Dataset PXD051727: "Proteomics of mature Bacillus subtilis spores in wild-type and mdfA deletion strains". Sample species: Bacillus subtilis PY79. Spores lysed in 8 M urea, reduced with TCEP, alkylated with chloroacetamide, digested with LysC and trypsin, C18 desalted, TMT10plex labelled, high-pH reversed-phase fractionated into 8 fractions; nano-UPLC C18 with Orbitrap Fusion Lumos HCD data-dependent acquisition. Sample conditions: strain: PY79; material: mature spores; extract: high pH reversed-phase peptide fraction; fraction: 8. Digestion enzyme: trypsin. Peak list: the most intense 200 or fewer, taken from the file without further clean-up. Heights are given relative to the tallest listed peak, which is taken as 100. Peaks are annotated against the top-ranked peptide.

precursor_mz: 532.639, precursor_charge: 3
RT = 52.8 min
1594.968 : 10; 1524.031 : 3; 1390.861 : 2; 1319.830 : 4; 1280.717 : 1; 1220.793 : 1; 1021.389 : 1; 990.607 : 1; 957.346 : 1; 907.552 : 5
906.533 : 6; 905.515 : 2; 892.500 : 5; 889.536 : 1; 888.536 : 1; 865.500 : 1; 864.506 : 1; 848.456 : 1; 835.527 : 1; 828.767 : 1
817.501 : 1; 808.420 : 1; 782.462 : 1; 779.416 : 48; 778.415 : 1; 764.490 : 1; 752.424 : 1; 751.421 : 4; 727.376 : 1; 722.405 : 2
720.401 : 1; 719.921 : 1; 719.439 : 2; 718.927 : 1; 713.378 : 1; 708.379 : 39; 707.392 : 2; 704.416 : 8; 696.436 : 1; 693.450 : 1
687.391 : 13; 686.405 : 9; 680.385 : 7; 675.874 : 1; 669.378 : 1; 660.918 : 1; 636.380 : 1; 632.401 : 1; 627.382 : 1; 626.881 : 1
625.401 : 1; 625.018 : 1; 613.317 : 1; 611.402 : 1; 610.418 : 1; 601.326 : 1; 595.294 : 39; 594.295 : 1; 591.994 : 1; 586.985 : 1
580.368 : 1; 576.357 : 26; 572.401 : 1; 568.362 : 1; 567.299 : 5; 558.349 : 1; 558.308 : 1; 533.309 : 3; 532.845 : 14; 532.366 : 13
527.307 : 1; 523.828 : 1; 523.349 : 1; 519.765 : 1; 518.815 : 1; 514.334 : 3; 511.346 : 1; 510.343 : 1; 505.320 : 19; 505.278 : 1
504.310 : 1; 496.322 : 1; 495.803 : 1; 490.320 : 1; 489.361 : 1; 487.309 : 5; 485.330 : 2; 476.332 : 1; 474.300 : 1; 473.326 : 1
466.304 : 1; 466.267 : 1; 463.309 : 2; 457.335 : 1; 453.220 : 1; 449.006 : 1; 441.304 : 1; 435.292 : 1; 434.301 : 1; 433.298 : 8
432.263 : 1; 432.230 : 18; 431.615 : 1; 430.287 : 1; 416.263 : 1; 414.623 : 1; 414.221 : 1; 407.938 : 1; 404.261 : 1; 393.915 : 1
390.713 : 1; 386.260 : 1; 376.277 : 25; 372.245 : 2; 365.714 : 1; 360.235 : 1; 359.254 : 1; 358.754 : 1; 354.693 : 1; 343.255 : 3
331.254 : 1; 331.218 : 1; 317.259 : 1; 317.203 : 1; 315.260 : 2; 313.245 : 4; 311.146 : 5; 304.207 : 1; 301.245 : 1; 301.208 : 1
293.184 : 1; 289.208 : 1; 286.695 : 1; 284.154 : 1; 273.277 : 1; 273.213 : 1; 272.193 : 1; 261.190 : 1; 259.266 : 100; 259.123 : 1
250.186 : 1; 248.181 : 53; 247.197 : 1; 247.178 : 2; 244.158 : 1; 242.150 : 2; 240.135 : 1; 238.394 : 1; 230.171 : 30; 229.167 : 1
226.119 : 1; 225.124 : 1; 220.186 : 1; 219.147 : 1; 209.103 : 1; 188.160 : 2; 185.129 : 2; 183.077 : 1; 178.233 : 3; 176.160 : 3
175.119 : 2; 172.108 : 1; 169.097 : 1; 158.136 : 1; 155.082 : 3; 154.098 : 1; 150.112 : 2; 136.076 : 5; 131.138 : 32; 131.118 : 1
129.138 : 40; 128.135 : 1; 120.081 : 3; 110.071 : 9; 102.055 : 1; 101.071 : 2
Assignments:
m/z 101.071: imm(Q)
m/z 102.055: imm(E)
m/z 128.135: reporter
m/z 129.138: reporter
m/z 131.138: reporter
m/z 136.076: imm(Y)
m/z 185.129: internal-IA
m/z 230.171: whole tag
m/z 242.150: internal-LQ
m/z 244.158: y2-H2O^2
m/z 289.208: a1
m/z 317.203: b1
m/z 359.254: y1-NH3
m/z 376.277: y1
m/z 414.221: b2-H2O
m/z 432.230: b2
m/z 487.309: y2-H2O
m/z 505.320: y2
m/z 558.349: y3-H2O
m/z 567.299: a3
m/z 576.357: y3
m/z 595.294: b3
m/z 680.385: a4
m/z 686.405: y4-H2O
m/z 687.391: y4-NH3
m/z 704.416: y4
m/z 708.379: b4
m/z 751.421: a5
m/z 752.424: a5+i
m/z 779.416: b5
m/z 817.501: y5
m/z 864.506: a6
m/z 888.536: y6
m/z 889.536: y6+i
m/z 892.500: b6
Shortlist:
1) [TMT6plex]-SDYIALQAEK[TMT6plex]: almost certain
Elemental formula: C66[13C]8H120N14[15N]2O22; Theoretical neutral mass: 1594.8972 Da; Bonds covered: 9 of 9; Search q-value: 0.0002; From protein: Spore coat protein B (cotB, P07789); Location: 47-56; Taxon: Bacillus subtilis; Observed mass: 1594.895 Da